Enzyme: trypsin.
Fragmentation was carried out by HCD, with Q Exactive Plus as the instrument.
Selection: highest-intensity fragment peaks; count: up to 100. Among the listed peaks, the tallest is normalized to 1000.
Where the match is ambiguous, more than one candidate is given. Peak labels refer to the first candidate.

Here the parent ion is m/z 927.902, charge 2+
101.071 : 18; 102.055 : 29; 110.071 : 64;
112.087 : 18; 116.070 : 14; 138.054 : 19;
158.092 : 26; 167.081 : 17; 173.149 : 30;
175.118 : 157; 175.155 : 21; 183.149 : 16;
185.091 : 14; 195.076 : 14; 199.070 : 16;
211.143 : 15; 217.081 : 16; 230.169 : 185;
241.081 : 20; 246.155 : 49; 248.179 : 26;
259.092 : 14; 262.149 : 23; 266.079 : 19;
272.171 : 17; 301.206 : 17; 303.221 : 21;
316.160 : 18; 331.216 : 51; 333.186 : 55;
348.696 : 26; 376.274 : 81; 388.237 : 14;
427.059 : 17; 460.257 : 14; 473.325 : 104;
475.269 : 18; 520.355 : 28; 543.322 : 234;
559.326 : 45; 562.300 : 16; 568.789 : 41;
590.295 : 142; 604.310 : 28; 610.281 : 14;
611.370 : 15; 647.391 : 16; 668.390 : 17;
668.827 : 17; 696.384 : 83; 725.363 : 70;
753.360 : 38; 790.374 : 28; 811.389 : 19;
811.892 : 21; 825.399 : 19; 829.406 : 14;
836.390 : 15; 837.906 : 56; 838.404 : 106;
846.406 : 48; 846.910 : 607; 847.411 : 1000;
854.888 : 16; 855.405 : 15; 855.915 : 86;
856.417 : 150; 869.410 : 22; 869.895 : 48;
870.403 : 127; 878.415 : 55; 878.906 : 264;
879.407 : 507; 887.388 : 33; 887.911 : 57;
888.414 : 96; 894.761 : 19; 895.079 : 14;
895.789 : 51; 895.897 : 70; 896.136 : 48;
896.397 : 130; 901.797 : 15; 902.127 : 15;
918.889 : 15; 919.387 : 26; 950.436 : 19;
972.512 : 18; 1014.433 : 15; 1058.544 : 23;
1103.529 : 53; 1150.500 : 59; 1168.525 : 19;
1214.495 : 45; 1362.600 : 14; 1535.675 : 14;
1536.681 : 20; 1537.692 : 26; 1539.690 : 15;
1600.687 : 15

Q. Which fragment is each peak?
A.
y1 +R	175.118
y2 +A	246.155
y3 +S	333.186
y5 +PI	543.322
b1 +[TMT6plex]-T	331.216
b2 +G	388.237
b3 +S	475.269
b4 +D	590.295
b5 +Y	753.360
b7 +M[Oxidation]N	1014.433
y1-NH3	158.092
y3-NH3	316.160
b6-CH4SO	836.390
b7-CH4SO	950.436
b9-H3PO4	1214.495
a1	303.221
a4	562.300
a5	725.363
precursor-H3PO4 2+	878.906
precursor-CH4SO 2+	895.897
precursor-H2O 2+	918.889
precursor-NH3 2+	919.387
imm R-NH3	112.087
intact tag	230.169
precursor-H3PO4 2+ iso1	879.407
precursor-CH4SO 2+ iso1	896.397

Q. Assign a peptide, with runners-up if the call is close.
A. [TMT6plex]-TGSDYM[Oxidation]NMS[Phospho]PISAR (probable)